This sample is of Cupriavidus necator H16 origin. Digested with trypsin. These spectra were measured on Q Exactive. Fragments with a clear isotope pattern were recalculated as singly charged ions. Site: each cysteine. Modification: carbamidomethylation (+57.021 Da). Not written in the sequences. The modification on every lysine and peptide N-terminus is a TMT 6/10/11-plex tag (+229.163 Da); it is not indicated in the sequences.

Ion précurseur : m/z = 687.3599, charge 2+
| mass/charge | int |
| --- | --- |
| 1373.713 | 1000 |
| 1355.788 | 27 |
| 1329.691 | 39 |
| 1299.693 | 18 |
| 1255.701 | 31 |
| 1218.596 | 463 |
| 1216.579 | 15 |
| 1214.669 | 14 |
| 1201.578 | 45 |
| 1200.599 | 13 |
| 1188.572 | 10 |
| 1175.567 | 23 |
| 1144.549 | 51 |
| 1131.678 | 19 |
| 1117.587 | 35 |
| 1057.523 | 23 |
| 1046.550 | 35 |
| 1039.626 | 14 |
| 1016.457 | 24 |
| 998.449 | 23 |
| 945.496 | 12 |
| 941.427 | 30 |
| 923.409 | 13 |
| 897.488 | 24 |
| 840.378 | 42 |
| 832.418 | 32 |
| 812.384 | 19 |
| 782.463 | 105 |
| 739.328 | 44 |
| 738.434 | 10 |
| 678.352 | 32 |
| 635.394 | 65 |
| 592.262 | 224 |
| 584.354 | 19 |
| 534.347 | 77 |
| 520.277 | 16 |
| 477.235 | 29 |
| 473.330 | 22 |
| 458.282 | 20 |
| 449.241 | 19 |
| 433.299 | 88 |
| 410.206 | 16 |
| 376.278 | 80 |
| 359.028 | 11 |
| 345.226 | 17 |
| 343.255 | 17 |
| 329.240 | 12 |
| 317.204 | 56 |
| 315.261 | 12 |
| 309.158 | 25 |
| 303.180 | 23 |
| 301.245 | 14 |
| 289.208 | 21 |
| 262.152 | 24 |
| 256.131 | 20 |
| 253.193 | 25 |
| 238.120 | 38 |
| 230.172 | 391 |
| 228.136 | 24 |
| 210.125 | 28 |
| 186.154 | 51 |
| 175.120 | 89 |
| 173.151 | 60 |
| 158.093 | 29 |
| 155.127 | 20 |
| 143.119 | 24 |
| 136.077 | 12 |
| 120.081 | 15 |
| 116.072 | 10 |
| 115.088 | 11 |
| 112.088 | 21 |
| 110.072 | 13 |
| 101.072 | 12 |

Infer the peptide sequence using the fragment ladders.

The precursor is at m/z 687.3599, its charge is 2+, and its neutral mass is 1372.705 Da.

y ions, from the C-terminus, starting at water plus a proton (19.018):
y1 376.278: +357.260 = K(+229.16)
y2 433.299: +57.021 = G
y3 534.347: +101.048 = T
y4 635.394: +101.047 = T
y5 782.463: +147.069 = F
y6 897.488: +115.025 = D
y7 1057.523: +160.035 = C(+57.02)
From the end of the y ladder to the whole peptide (MH+): 316.19 = S with the terminal +229.16

Series: b; read from: N-terminus; start: a proton (1.007):
b1 317.204: +316.197 = S with the terminal +229.16
b2 477.235: +160.031 = C(+57.02)
b3 592.262: +115.027 = D
b4 739.328: +147.066 = F
b5 840.378: +101.050 = T
b6 941.427: +101.049 = T
b7 998.449: +57.022 = G
Gap between the last b ion and the whole peptide (MH+, less water): 357.25 = K(+229.16)

Record: peptide SCDFTTGK, matched; mass 1372.706 Da, calculated.

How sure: 0.99
Explained peaks: imm F 120.081, intact tag 230.172, a1 289.208, b1 317.204, y1 376.278, y2 433.299, b2 477.235, y3 534.347, b3 592.262, y4 635.394, precursor-H2O 2+ 678.352, b4 739.328, y5 782.463, a5 812.384, b5 840.378, y6 897.488, b6-H2O 923.409, b6 941.427, b7 998.449, y7 1057.523, precursor 1373.713